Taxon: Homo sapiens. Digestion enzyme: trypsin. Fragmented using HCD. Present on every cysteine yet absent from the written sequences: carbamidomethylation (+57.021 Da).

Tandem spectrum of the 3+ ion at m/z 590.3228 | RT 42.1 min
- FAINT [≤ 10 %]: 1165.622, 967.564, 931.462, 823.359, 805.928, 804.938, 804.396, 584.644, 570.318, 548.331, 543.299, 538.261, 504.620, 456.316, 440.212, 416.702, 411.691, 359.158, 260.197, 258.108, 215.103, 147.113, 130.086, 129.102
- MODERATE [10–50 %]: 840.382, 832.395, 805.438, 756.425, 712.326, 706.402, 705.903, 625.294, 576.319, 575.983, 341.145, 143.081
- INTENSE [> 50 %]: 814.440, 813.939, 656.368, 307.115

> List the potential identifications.
[+43.0058]-VDTVSEKPREEPVLK
Estimated confidence: near certain

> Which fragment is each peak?
y1 (147.113); y2 (260.197); y4 (456.316); y8 (967.564); y9(2+) (548.331); y11(2+) (656.368); y12(2+) (705.903); y13(2+) (756.425); y13(3+) (504.620); y14(2+) (813.939); b1 (143.081); b2 (258.108); b3 (359.158); y1-18 (129.102); y1-17 (130.086); y14-18(2+) (804.938); b3-18 (341.145); b4-18 (440.212); precursor-17(3+) (584.644); y12(2+) iso1 (706.402); y14-18(2+) iso1 (805.438); y14(2+) iso1 (814.440)
Probable co-eluting peptide: GRFPESSAVQSSSFER, 3+, precursor 590.95. Ions: y4 (538.261); y5 (625.294); y6 (712.326); b8 (832.395); y7 (840.382); b9 (931.462)